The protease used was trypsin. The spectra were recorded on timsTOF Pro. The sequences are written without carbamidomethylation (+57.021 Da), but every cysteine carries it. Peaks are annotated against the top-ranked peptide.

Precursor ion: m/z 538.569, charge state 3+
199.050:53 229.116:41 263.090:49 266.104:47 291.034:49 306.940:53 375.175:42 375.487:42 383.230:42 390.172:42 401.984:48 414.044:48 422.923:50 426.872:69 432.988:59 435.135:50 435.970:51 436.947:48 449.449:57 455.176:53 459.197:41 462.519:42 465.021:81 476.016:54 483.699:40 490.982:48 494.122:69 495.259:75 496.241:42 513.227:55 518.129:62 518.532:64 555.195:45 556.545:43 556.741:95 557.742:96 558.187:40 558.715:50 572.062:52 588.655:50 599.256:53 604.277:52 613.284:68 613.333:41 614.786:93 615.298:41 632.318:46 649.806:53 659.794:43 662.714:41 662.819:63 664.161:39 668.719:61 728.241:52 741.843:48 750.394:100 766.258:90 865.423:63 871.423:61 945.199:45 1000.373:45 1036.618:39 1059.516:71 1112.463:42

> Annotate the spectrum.
ion	m/z
y6	613.333
y7 +H	750.394
y8 +D	865.423
y9++ +C	513.227
y10++ +S	556.741
y11++ +L	613.284
y12++ +V	662.819
y11-H2O++	604.277

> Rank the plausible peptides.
{"CEVLSCDHNGGLPR": 0.99}

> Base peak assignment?
mz=750.394; ion=y7; description=the last 7 residues (HNGGLPR), charge 1+

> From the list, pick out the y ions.
y6, y7, y8, y9, y10, y11 and y12.

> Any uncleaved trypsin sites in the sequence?
Missed sites: 0.

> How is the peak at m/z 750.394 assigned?
The peak at m/z 750.394 comes from y7, that is, the last 7 residues (HNGGLPR), charge 1+.